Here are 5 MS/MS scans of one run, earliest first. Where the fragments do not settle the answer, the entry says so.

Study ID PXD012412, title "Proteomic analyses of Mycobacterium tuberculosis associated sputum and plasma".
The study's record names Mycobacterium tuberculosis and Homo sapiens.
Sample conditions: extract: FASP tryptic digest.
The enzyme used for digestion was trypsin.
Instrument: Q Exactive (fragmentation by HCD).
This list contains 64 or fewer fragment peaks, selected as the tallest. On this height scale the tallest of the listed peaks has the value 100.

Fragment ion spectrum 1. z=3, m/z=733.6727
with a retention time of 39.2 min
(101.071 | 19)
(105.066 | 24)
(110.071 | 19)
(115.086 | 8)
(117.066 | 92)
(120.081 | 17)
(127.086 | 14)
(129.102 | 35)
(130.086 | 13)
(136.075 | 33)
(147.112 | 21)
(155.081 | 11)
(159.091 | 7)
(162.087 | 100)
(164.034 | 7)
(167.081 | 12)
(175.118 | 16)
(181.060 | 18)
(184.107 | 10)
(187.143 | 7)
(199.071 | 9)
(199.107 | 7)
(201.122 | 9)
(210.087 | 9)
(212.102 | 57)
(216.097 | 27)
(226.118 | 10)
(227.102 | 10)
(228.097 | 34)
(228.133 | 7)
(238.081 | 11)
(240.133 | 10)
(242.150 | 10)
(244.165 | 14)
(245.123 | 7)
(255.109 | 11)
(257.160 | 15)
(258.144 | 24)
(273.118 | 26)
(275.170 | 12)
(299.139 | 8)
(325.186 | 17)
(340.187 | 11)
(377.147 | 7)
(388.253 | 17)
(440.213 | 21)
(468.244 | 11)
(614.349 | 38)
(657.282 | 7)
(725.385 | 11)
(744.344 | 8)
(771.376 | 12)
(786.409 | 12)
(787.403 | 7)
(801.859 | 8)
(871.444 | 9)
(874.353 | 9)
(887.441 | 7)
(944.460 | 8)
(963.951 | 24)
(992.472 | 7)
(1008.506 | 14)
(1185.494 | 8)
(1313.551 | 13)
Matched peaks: none made
Call: unassigned

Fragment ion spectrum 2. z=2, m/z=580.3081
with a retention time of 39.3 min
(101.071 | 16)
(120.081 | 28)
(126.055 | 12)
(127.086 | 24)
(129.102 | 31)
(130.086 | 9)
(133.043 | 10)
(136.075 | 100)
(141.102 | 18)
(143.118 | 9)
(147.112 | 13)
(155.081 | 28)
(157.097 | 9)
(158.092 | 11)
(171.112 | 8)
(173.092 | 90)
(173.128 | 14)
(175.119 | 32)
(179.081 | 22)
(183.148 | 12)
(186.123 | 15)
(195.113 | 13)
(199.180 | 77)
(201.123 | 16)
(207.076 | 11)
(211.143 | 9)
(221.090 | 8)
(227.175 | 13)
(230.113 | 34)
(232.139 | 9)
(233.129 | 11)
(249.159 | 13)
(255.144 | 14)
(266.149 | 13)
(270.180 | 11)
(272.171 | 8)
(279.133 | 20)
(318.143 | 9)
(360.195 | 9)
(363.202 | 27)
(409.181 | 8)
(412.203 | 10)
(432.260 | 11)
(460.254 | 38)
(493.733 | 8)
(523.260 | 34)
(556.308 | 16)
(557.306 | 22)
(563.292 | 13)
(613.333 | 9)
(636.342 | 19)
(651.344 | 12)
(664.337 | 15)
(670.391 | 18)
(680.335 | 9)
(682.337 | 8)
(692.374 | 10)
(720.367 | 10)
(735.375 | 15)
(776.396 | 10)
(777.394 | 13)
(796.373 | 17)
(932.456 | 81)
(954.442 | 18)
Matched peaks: 173.092 = y2, 230.113 = y3, 211.143 = b2, 670.391 = b7, 155.081 = y2-H2O, 183.148 = a2, 266.149 = internal-PPA, 318.143 = internal-PYG, 363.202 = internal-PPPA, 460.254 = internal-PPPPA, 557.306 = internal-PPPPPA, 136.075 = imm(Y)
Call: IPPPPPAPYGPG
Chance of being right: 0.70

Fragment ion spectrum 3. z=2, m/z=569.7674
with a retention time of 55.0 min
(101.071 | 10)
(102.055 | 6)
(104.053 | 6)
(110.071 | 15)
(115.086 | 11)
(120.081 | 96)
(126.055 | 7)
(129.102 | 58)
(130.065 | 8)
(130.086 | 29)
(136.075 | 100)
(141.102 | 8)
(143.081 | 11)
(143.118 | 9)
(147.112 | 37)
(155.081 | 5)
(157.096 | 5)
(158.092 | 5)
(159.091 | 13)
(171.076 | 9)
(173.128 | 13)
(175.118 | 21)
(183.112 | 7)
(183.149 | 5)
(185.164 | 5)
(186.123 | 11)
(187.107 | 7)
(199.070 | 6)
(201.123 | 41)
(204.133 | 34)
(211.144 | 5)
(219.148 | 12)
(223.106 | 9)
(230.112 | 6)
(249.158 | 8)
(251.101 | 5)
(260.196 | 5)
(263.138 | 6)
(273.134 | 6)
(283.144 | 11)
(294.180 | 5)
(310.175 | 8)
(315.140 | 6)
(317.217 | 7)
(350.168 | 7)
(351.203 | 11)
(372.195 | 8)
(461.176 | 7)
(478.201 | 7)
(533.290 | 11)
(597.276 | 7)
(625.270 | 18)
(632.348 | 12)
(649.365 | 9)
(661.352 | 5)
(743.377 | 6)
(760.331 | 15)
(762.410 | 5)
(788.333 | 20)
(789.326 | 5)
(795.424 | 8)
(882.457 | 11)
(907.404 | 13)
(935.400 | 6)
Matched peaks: 147.112 = y1, 204.133 = y2, 351.203 = y3, 315.140 = b2, 478.201 = b3, 625.270 = b4, 788.333 = b5, 935.400 = b6, 129.102 = y1-H2O, 130.086 = y1-NH3, 186.123 = y2-H2O, 187.107 = y2-NH3, 461.176 = b3-NH3, 597.276 = a4, 907.404 = a6, 120.081 = imm(F), 136.075 = imm(Y)
Call: (+43.01)-DRYFYFGK
Chance of being right: 0.80

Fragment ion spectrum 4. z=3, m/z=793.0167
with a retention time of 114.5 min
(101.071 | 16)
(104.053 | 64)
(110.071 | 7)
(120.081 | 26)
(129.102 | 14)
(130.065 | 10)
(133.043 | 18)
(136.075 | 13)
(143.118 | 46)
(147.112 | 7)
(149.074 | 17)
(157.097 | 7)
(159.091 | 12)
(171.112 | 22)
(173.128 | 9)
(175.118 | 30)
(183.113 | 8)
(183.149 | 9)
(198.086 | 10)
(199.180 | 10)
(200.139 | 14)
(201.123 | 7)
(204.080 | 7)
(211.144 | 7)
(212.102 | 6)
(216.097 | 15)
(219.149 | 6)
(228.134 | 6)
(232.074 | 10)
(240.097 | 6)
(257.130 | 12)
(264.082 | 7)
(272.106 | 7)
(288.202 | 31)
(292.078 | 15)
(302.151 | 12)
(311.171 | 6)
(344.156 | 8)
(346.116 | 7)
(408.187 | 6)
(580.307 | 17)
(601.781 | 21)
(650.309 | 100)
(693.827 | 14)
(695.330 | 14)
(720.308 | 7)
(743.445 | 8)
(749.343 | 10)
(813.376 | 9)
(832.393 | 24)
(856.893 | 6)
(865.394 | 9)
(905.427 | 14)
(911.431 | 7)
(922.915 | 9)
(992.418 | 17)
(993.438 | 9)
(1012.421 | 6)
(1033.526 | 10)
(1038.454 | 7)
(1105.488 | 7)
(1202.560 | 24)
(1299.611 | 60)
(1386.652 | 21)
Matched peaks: 175.118 = y1, 288.202 = y2, 580.307 = y4, 695.330 = y5, 832.393 = y6, 992.418 = y7, 1105.488 = y8, 1202.560 = y9, 601.781 = y9^2, 1299.611 = y10, 650.309 = y10^2, 1386.652 = y11, 693.827 = y11^2, 865.394 = y14^2, 922.915 = y15^2, 1038.454 = y17^2, 171.112 = b2, 302.151 = b3, 408.187 = y6-NH3^2, 749.343 = y12-NH3^2, 813.376 = y13-NH3^2, 856.893 = y14-NH3^2, 143.118 = a2, 183.149 = internal-PL-CO, 198.086 = internal-SQ-H2O, 204.080 = internal-C(+57.02)A-CO, 211.144 = internal-PL, 216.097 = internal-SQ, 232.074 = internal-C(+57.02)A, 264.082 = internal-MC(+57.02)-CO, 292.078 = internal-MC(+57.02), 344.156 = internal-SQQ, 720.308 = internal-PPLC(+57.02)HD, 101.071 = imm(Q), 104.053 = imm(M), 110.071 = imm(H), 133.043 = imm(C(cam)), 136.075 = imm(Y)
Call: GLMC(+57.02)AN(+0.98)SQQSPPLC(+57.02)HDYELR
Chance of being right: 0.95

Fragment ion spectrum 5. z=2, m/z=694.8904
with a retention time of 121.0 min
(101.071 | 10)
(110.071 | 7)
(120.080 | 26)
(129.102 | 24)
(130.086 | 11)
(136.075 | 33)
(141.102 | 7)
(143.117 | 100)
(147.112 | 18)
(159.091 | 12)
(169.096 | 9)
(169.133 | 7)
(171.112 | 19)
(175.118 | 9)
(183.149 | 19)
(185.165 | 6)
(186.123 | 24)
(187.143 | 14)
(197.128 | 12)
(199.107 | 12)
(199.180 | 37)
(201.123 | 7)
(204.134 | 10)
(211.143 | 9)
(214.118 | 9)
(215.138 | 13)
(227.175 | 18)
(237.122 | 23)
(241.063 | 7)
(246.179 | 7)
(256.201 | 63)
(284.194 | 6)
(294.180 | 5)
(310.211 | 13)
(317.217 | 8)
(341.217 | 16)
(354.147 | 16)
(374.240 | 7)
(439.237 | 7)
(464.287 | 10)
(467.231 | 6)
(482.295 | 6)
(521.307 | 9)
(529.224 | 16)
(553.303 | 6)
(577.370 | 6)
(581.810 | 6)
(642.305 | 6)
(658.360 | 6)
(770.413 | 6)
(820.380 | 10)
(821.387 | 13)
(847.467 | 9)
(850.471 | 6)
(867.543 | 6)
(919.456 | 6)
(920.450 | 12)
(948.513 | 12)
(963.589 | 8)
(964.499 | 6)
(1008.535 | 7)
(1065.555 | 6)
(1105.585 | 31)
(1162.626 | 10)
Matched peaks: 147.112 = y1, 317.217 = y3, 464.287 = y4, 577.370 = y5, 1008.535 = y9, 1105.585 = y10, 553.303 = y10^2, 171.112 = b1, 284.194 = b2, 482.295 = b4, 129.102 = y1-H2O, 130.086 = y1-NH3, 143.117 = a1, 256.201 = a2, 529.224 = internal-PTNTD, 642.305 = internal-PTNTDI, 120.080 = imm(F)
Call: (+57.02)-LLPTNTDIFGLK
Chance of being right: 0.50
Could also be: LLPTNTD(+57.02)IFGLK (0.15)